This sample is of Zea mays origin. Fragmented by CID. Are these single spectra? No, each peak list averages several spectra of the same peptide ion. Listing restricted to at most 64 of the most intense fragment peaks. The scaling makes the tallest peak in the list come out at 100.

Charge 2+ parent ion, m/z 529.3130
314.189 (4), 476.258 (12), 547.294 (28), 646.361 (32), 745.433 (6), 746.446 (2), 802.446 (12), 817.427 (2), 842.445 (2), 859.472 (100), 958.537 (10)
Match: VVGGVVAGMLR
Reliability: firm, 99%
Chemical formula: C46H84N14O12S
Bond coverage: 7 of 10
Labelled peaks: y4 476.26, y5 547.29, y6 646.36, y7 745.43, y7 13C 746.45, y8 802.45, y9-NH3 842.45, y9 859.47, y10 958.54